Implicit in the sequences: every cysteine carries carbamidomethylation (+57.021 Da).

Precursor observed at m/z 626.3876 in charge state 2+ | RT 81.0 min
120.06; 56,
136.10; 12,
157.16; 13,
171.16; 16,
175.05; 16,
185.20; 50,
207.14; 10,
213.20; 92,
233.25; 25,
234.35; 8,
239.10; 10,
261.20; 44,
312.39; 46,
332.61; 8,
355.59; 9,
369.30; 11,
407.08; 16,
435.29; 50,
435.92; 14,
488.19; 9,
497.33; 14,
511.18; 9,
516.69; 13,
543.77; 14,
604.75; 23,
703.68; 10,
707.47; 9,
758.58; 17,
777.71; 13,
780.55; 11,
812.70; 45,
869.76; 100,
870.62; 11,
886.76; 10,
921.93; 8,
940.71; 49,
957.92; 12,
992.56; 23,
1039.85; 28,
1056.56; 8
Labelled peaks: 543.77 = y5; 812.70 = y8; 407.08 = y8^2; 869.76 = y9; 435.29 = y9^2; 940.71 = y10; 1039.85 = y11; 213.20 = b2; 312.39 = b3; 992.56 = b11; 185.20 = a2; 355.59 = a4; 870.62 = y9 13C
Assignment: IVVAGPGDLLGLK
Probability: 99%
Competing matches: none found
Mods: none; Monoisotopic mass: 1250.7598 Da; Precursor mass error: +0.7 ppm; Bond coverage: 6 of 12; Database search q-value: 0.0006; Precursor neutral mass: 1250.761 Da

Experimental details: The sample derives from Methylorubrum extorquens PA1. The sample: strain: PA1; material: bacterial cells. Enzyme used for proteolysis: trypsin. Fragment spectra were generated by HCD and measured on Orbitrap Fusion. Fragment masses are of low resolution, good to about 0.5 m/z.